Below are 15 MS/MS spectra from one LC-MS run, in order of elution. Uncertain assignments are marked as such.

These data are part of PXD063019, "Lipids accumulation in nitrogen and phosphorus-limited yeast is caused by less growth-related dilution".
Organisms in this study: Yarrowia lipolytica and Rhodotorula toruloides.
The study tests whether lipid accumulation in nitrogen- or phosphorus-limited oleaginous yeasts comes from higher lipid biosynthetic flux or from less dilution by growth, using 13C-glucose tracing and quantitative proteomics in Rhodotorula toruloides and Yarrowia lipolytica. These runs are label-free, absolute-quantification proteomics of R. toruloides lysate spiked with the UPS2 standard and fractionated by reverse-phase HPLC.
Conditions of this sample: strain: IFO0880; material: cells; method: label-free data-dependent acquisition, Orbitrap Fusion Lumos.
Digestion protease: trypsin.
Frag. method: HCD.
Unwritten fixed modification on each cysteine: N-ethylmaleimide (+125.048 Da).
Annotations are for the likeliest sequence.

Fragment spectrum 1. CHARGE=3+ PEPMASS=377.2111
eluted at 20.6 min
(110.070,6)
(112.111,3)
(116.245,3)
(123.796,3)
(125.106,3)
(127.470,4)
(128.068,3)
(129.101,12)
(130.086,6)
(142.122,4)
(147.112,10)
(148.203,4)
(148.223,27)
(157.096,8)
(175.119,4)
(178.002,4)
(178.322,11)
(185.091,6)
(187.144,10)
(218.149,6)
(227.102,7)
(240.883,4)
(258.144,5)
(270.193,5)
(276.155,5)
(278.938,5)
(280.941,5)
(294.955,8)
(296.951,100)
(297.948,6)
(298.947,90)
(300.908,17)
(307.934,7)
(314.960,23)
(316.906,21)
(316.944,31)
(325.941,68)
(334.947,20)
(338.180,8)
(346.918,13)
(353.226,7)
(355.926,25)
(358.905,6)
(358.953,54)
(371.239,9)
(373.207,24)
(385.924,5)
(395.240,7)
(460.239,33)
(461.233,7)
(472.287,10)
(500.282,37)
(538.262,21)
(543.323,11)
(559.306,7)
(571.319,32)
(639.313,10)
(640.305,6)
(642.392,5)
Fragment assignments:
147.11 y1
276.16 y2
373.21 y3
460.24 y4
559.31 y5
270.19 b2
371.24 b3
500.28 b4
571.32 b5
129.10 y1-18
130.09 y1-17
258.14 y2-18
353.23 b3-18
472.29 a4
543.32 a5
Ranking:
1. RITEAVSPEK | very strong
Modifications: none; Matched intensity: 24%; Bonds covered: 8 of 9

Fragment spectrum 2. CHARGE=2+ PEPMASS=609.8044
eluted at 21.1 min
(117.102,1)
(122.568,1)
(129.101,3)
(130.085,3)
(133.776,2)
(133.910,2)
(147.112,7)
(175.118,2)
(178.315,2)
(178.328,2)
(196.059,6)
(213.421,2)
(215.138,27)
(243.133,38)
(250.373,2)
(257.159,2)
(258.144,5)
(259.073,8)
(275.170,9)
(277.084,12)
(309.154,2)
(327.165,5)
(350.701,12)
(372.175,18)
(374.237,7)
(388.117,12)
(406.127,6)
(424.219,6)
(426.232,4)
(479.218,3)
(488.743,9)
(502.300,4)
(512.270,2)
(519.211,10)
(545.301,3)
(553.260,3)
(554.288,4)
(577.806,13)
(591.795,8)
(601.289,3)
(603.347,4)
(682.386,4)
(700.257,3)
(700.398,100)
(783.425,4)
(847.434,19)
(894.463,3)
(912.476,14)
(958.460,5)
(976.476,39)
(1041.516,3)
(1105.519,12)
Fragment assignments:
147.11 y1
275.17 y2
374.24 y3
502.30 y4
603.35 y5
700.40 y6
350.70 y6^2+
847.43 y7
424.22 y7^2+
976.48 y8
488.74 y8^2+
1105.52 y9
553.26 y9^2+
243.13 b2
372.18 b3
519.21 b4
129.10 y1-18
130.09 y1-17
257.16 y2-18
258.14 y2-17
682.39 y6-18
912.48 y8-64
958.46 y8-18
1041.52 y9-64
215.14 a2
577.81 p-64^2+
601.29 p-17^2+
259.07 internal EM[Oxidation]-18
277.08 internal EM[Oxidation]
309.15 internal PTQ-18
327.17 internal PTQ
388.12 internal EEM[Oxidation]-18
406.13 internal EEM[Oxidation]
426.23 internal PTQV
554.29 internal PTQVQ
Ranking:
1. IEEM[Oxidation]PTQVQK | very strong
Modifications: oxidation on M4; Matched intensity: 90%; Bonds covered: 9 of 9

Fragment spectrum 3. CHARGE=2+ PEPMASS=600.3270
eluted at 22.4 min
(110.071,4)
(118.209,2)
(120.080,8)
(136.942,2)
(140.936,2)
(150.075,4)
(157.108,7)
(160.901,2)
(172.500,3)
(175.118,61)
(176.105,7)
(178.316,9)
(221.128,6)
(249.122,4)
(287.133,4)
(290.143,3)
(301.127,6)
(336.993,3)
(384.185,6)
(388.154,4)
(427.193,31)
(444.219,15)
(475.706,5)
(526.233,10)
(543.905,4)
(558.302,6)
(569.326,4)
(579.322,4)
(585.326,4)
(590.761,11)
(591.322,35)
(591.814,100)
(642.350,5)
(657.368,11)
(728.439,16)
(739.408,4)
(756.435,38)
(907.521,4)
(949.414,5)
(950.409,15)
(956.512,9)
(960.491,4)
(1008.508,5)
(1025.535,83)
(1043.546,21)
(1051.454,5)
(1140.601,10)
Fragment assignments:
175.12 y1
290.14 y2
444.22 y4
642.35 y6
956.51 y9
1043.55 y10
558.30 b5
657.37 b6
756.44 b7
1025.54 b10
157.11 y1-18
427.19 y4-17
739.41 b7-17
1008.51 b10-17
728.44 a7
591.32 p-18^2+
591.81 p-17^2+
Ranking:
1. RSSQVVVPGDR | very strong
Modifications: none; Matched intensity: 74%; Bonds covered: 7 of 10

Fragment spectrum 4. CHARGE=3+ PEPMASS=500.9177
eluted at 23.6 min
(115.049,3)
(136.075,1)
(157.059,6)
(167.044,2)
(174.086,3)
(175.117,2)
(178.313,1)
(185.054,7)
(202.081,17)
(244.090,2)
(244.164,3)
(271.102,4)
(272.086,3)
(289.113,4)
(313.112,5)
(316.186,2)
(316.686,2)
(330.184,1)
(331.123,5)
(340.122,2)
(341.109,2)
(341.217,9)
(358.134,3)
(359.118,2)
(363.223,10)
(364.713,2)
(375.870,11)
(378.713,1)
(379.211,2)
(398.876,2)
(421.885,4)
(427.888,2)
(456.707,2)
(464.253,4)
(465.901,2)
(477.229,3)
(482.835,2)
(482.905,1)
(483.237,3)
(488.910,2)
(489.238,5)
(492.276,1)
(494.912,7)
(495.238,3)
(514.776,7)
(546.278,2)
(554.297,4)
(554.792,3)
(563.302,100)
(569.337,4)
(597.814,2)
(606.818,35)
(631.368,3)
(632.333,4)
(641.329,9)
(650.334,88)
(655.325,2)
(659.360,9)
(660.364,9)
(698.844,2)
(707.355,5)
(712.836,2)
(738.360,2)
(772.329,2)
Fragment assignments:
175.12 y1
569.34 y5
363.22 y6^2+
464.25 y8^2+
514.78 y9^2+
563.30 y10^2+
606.82 y11^2+
650.33 y12^2+
707.36 y13^2+
202.08 b2
289.11 b3
554.30 y10-18^2+
554.79 y10-17^2+
597.81 y11-18^2+
641.33 y12-18^2+
698.84 y13-17^2+
185.05 b2-17
271.10 b3-18
272.09 b3-17
358.13 b4-18
359.12 b4-17
174.09 a2
494.91 p-18^3+
495.24 p-17^3+
Ranking:
1. SNSSPTSDRPPLSR | very strong
Modifications: none; Matched intensity: 72%; Bonds covered: 9 of 13

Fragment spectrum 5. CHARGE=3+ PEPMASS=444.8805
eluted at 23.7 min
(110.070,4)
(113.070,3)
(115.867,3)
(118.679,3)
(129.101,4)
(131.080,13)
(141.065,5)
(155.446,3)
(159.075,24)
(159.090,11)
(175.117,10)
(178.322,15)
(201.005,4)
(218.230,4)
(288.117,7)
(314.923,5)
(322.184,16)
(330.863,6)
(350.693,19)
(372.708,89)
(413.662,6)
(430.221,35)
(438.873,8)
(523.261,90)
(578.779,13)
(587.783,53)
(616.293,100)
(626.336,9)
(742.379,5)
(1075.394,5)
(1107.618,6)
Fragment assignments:
175.12 y1
322.18 y5^2+
372.71 y6^2+
430.22 y7^2+
523.26 y8^2+
587.78 y9^2+
616.29 y10^2+
159.08 b2
288.12 b3
626.34 y5-17
578.78 y9-18^2+
141.07 b2-18
131.08 a2
438.87 p-18^3+
159.09 Imm-W
Ranking:
1. TGEWDTPTNRR | very strong
Modifications: none; Matched intensity: 84%; Bonds covered: 7 of 10

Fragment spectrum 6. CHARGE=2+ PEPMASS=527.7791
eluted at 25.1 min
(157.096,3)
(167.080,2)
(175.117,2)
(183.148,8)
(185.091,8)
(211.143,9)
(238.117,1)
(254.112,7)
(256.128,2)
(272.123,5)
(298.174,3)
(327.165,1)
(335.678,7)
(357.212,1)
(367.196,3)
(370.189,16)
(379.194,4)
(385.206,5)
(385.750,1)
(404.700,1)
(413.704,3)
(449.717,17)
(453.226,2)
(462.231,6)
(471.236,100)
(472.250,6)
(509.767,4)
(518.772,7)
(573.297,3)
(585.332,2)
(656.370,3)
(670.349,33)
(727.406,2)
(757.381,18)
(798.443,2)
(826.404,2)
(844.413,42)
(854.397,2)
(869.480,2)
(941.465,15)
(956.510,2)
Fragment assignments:
175.12 y1
472.25 y4
573.30 y5
670.35 y6
335.68 y6^2+
757.38 y7
379.19 y7^2+
844.41 y8
941.47 y9
471.24 y9^2+
211.14 b2
298.17 b3
385.21 b4
327.17 y6-17^2+
370.19 y7-18^2+
826.40 y8-18
413.70 y8-18^2+
462.23 y9-18^2+
367.20 b4-18
183.15 a2
357.21 a4
518.77 p-18^2+
157.10 internal PS-28
167.08 internal PS-18
185.09 internal PS
254.11 internal PSS-18
272.12 internal PSS
Ranking:
1. IPSSPTPAER | very strong
Modifications: none; Matched intensity: 88%; Bonds covered: 7 of 9

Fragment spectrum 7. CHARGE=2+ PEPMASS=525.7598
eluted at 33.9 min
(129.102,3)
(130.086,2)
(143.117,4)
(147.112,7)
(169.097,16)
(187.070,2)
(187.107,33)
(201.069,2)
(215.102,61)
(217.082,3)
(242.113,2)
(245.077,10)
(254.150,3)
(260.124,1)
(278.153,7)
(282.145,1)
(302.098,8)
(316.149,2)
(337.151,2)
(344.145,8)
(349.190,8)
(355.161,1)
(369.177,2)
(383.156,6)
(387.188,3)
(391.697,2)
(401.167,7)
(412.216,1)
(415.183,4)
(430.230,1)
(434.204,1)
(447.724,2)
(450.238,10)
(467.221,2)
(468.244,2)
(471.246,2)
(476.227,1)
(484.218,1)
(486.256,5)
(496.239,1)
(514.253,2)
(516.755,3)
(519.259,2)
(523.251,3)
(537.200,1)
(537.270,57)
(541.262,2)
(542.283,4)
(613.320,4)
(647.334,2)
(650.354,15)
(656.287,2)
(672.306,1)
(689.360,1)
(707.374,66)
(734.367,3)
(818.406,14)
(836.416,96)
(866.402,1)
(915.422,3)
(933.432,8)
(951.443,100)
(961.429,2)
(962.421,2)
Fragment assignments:
147.11 y1
278.15 y2
349.19 y3
450.24 y4
537.27 y5
650.35 y6
707.37 y7
836.42 y8
951.44 y9
476.23 y9^2+
215.10 b2
344.15 b3
401.17 b4
514.25 b5
129.10 y1-18
130.09 y1-17
519.26 y5-18
689.36 y7-18
818.41 y8-18
933.43 y9-18
467.22 y9-18^2+
383.16 b4-18
496.24 b5-18
187.11 a2
316.15 a3
486.26 a5
516.76 p-18^2+
187.07 internal EG
217.08 internal DE-28
242.11 internal STA-18
245.08 internal DE
260.12 internal STA
302.10 internal DEG
387.19 internal EGIS
415.18 internal DEGI
Ranking:
1. VDEGISTAMK | very strong
Modifications: none; Matched intensity: 88%; Bonds covered: 9 of 9

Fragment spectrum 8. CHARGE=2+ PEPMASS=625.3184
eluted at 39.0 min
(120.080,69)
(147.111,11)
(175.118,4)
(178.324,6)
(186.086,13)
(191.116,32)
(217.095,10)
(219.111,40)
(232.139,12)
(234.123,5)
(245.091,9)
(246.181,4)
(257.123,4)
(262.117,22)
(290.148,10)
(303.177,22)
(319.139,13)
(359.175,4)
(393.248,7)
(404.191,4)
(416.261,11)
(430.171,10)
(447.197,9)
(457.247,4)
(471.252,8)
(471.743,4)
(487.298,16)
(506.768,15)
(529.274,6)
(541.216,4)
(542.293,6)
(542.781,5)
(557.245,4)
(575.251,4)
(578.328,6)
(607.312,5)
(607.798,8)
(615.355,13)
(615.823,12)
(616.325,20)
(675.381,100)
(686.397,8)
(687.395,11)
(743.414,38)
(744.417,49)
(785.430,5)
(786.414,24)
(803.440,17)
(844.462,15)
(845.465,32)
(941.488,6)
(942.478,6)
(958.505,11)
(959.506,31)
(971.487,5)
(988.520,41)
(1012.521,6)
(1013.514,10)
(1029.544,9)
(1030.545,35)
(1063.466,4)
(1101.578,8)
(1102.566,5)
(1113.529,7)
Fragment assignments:
147.11 y1
246.18 y2
393.25 y3
578.33 y5
675.38 y6
803.44 y7
988.52 y9
1102.57 y10
262.12 b2
319.14 b3
447.20 b4
575.25 b5
786.41 y7-17
971.49 y9-17
245.09 b2-17
430.17 b4-17
557.25 b5-18
234.12 a2
186.09 internal GQ
257.12 internal QQ
529.27 internal PANFV
120.08 Imm-F
Ranking:
1. FNGQQPANFVK | very strong
Modifications: none; Matched intensity: 41%; Bonds covered: 9 of 10
Looks chimeric with: FAANTGAQAIAGR/2 at m/z 624.33, with y1 175.12, b2 219.11, y2 232.14, b3 290.15, y3 303.18, b4 404.19, y4 416.26, y5 487.30, y6 615.36, y7 686.40, y8 743.41, y9 844.46, y10 958.51, y11 1029.54

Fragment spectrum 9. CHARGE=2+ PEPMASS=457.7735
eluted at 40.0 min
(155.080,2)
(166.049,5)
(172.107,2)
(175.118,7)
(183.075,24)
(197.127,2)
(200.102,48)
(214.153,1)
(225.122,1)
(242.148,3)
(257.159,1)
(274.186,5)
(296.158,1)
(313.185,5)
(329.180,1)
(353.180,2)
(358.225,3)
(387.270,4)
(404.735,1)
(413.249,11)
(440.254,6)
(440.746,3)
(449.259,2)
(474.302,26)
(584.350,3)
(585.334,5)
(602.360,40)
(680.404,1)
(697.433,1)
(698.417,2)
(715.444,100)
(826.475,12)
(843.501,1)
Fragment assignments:
175.12 y1
274.19 y2
387.27 y3
474.30 y4
602.36 y5
715.44 y6
358.23 y6^2+
843.50 y7
200.10 b2
313.19 b3
257.16 y2-17
584.35 y5-18
585.33 y5-17
697.43 y6-18
698.42 y6-17
826.48 y7-17
413.25 y7-18^2+
183.08 b2-17
296.16 b3-17
172.11 a2
449.26 p-17^2+
214.15 internal QL-28
242.15 internal QL
329.18 internal LQS
Ranking:
1. AQLQSLVR | very strong
Modifications: none; Matched intensity: 93%; Bonds covered: 7 of 7

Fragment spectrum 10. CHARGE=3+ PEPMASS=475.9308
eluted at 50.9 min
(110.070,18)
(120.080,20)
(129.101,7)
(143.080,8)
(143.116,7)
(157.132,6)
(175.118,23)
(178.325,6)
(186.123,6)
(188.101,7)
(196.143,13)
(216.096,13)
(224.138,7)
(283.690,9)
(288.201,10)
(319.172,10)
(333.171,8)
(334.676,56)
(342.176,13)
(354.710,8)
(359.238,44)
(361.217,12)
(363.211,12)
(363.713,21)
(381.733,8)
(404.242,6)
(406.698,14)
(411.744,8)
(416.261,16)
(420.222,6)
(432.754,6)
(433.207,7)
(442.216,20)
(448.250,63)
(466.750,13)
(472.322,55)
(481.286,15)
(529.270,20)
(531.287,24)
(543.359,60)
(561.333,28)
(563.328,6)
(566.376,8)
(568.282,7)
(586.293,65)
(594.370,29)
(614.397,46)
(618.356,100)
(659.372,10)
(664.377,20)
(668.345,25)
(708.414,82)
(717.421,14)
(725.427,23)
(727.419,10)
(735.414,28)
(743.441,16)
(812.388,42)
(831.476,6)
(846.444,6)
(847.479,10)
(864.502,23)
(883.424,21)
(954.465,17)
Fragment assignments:
175.12 y1
288.20 y2
359.24 y3
472.32 y4
543.36 y5
614.40 y6
743.44 y7
529.27 b5
586.29 b6
342.18 b7^2+
812.39 b8
406.70 b8^2+
883.42 b9
442.22 b9^2+
954.47 b10
725.43 y7-18
363.71 y7-17^2+
411.74 y8-18^2+
568.28 b6-18
333.17 b7-18^2+
433.21 b9-18^2+
143.08 internal AA
Ranking:
1. SRLGDGPEAALALR | very strong
Modifications: none; Matched intensity: 41%; Bonds covered: 9 of 13
Looks chimeric with: GVRPAINVGLSVSR/3 at m/z 475.61, with y3 361.22, y4 448.25, b5 481.29, y5 561.33, b6 594.37, y6 618.36, b7 708.41, y7 717.42, b9 864.50

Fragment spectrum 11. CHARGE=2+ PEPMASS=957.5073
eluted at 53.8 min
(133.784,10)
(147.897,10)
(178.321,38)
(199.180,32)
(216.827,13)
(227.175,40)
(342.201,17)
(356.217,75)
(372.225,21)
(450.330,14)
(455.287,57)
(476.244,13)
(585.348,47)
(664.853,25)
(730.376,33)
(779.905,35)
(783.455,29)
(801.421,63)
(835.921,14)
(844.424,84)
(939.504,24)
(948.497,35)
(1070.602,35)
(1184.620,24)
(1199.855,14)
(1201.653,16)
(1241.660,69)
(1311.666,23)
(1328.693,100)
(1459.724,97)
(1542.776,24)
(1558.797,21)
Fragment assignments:
372.23 y3
585.35 y5
801.42 y7
1070.60 y10
1241.66 y12
1328.69 y13
664.85 y13^2+
1459.72 y14
1558.80 y15
779.91 y15^2+
227.18 b2
356.22 b3
455.29 b4
730.38 b7
844.42 b8
1542.78 b15
835.92 y16-17^2+
939.50 b9-18
1311.67 b13-18
199.18 a2
948.50 p-18^2+
342.20 internal IEV
Ranking:
1. IIEVMSGNLGVSEGRPQK | very strong
Modifications: none; Matched intensity: 84%; Bonds covered: 10 of 17

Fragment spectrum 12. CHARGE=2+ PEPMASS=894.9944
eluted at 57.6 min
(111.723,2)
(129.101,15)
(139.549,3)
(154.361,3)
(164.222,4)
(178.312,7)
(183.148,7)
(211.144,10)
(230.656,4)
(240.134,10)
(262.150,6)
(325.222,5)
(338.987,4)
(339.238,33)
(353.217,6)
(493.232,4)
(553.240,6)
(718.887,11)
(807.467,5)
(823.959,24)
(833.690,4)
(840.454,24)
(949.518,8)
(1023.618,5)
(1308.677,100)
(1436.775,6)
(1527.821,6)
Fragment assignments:
262.15 y2
840.45 y8
1308.68 y12
1436.78 y13
718.89 y13^2+
823.96 y15^2+
240.13 b3
353.22 b4
949.52 b9
1527.82 b15
325.22 a4
183.15 internal PL-28
211.14 internal PL
339.24 internal PLK
Ranking:
1. AAPLKPEELPPVGIDSR | strong
Modifications: none; Matched intensity: 80%; Bonds covered: 6 of 16

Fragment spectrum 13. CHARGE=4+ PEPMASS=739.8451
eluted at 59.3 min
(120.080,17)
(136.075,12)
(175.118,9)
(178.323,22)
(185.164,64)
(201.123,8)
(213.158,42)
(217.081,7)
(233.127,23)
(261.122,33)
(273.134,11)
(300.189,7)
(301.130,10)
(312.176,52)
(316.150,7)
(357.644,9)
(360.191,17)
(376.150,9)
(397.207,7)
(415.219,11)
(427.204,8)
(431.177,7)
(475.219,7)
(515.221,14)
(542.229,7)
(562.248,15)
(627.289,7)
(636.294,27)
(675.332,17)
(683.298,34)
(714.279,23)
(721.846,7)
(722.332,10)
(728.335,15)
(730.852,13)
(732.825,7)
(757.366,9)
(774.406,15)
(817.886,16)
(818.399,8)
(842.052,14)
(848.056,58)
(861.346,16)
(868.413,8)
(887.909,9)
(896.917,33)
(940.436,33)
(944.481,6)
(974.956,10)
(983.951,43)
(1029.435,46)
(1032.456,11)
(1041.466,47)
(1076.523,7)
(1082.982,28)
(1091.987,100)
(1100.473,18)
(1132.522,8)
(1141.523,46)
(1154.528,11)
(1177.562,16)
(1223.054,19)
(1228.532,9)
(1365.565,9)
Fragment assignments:
175.12 y1
312.18 y2
427.20 y3
542.23 y4
714.28 y6
357.64 y6^2+
861.35 y7
431.18 y7^2+
1029.44 y9
515.22 y9^2+
1100.47 y10
1228.53 y11
683.30 y12^2+
732.83 y13^2+
817.89 y15^2+
868.41 y16^2+
896.92 y17^2+
940.44 y18^2+
627.29 y18^3+
983.95 y19^2+
1041.47 y20^2+
1091.99 y21^2+
728.34 y21^3+
1141.52 y22^2+
1223.05 y23^2+
848.06 y24^3+
213.16 b2
300.19 b3
415.22 b4
675.33 b6
774.41 b7
887.91 y17-18^2+
974.96 y19-18^2+
1032.46 y20-18^2+
1082.98 y21-18^2+
1132.52 y22-18^2+
397.21 b4-18
185.16 a2
201.12 internal LS
217.08 internal TD
233.13 internal PY-28
261.12 internal PY
316.15 internal LSD
360.19 internal PYV
376.15 internal DPY
475.22 internal DPYV
120.08 Imm-F
136.08 Imm-Y
Ranking:
1. VLSDPYVTDSSGTGIVHQAPAFGDDDHR | very strong
Modifications: none; Matched intensity: 84%; Bonds covered: 23 of 27

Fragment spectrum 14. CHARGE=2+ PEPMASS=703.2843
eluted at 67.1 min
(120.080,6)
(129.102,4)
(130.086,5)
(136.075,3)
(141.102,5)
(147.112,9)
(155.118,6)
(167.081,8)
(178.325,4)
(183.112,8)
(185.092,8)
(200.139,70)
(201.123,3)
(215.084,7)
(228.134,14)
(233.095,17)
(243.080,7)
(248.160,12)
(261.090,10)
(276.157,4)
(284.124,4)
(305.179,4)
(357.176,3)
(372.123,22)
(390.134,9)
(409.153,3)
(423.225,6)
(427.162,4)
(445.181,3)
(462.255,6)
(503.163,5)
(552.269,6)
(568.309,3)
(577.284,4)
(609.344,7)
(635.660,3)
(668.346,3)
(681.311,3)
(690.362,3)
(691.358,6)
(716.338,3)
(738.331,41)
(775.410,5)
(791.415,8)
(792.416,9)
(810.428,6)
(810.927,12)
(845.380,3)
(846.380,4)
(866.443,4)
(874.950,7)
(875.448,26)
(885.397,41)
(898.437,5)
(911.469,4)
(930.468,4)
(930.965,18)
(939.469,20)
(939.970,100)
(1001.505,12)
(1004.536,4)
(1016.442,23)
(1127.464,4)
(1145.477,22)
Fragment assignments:
147.11 y1
276.16 y2
423.23 y3
552.27 y4
681.31 y5
738.33 y6
885.40 y7
1016.44 y8
1145.48 y9
261.09 b2
390.13 b3
129.10 y1-18
130.09 y1-17
1127.46 y9-18
243.08 b2-18
372.12 b3-18
503.16 b4-18
233.10 a2
120.08 Imm-F
Ranking:
1. EMEMFGEEFEK | very strong
Modifications: none; Matched intensity: 35%; Bonds covered: 9 of 10
Looks chimeric with: NIEEARPFDQLTIDDVTK/3 at m/z 702.02, with b2 228.13, y2 248.16, b3 357.18, y4 462.26, y5 577.28, y7 791.42

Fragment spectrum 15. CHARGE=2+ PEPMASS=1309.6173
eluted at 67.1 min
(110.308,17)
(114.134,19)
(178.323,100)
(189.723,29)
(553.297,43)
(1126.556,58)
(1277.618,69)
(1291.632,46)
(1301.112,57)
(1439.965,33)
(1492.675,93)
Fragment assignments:
1492.68 y13
553.30 b5
1126.56 b10
1277.62 p-64^2+
1301.11 p-17^2+
Ranking:
1. LPDQVIM[Oxidation]QGQPEQGQGMTDFNRL | weak